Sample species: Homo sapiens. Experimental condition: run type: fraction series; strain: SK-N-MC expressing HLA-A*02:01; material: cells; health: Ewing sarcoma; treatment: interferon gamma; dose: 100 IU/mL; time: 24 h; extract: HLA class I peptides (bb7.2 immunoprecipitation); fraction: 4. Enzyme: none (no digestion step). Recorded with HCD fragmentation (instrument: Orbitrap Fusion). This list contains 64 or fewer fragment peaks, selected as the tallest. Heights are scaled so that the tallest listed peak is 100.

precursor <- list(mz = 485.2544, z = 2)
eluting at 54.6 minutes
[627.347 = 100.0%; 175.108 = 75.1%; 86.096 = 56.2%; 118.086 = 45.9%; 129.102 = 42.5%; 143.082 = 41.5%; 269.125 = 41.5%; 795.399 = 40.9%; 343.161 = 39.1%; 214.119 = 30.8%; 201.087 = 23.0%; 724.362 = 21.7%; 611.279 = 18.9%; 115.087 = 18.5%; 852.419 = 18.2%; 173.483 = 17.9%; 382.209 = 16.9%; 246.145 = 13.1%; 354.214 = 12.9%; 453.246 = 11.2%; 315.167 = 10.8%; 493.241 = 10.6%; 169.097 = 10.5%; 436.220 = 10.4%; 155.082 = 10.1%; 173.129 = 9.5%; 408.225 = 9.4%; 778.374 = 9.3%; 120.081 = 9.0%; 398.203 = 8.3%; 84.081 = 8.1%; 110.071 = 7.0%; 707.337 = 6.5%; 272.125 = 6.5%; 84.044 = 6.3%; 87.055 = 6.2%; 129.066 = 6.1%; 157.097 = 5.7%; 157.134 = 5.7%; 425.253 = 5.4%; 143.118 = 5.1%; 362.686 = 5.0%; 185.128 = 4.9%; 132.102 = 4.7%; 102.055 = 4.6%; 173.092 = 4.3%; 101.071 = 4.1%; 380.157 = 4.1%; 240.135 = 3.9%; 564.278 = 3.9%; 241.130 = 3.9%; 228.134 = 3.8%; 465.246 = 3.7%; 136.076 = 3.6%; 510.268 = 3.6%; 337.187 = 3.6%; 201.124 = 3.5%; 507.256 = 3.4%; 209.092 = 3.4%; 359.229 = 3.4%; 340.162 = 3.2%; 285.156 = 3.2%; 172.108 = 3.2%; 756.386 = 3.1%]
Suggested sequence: AAAEPGNLAGV
Assignment confidence: confident
Formula: C41H68N12O15 | Calculated monoisotopic mass: 968.4927 Da | Error: +1.6 ppm | Bond coverage: 7 of 10 | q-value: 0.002 | Source protein: Cytosolic Fe-S cluster assembly factor NUBP2 (NUBP2, Q9Y5Y2) | Species: Homo sapiens | Residues whose order the peaks leave open: P5-N7
Peak annotations: 84.044 [imm(E-H2O)]; 86.096 [imm(L/I)]; 87.055 [imm(N)]; 101.071 [internal AG-CO]; 102.055 [imm(E)]; 115.087 [a2]; 118.086 [y1]; 129.066 [internal AG]; 143.082 [b2]; 155.082 [internal PG]; 157.097 [y2-H2O]; 157.134 [internal LA-CO]; 173.092 [internal AE-CO]; 175.108 [y2]; 185.128 [internal LA]; 201.087 [internal AE]; 214.119 [b3]; 228.134 [y3-H2O]; 246.145 [y3]; 269.125 [internal PGN]; 272.125 [internal AAE]; 285.156 [internal GNL]; 315.167 [a4]; 343.161 [b4]; 359.229 [y4]; 382.209 [internal PGNL]; 453.246 [internal PGNLA]; 510.268 [internal PGNLAG]; 611.279 [b7]; 627.347 [y7]; 707.337 [b8-NH3]; 724.362 [b8]; 756.386 [y8]; 778.374 [b9-NH3]; 795.399 [b9]; 852.419 [b10]